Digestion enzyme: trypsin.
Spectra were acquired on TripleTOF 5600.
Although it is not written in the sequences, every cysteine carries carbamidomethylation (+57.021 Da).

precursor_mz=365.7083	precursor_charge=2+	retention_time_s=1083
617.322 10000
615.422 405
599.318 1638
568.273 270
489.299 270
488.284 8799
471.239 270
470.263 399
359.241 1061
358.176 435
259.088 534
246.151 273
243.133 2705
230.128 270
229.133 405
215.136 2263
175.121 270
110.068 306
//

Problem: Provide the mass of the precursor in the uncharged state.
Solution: 729.402 Da, the result of (m/z minus 1.00728) times 2.

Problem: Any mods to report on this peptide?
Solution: No reportable modification.

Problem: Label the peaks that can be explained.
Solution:
mz,ion
488.28,y5
617.32,y6 +E
243.13,b2 +LE
470.26,b5 +GIG
599.32,y6-H2O
215.14,a2

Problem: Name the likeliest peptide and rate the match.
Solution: LEGIGNK [probable]

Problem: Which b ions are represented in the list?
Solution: b2 and b5.

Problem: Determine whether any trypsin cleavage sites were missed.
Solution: Zero.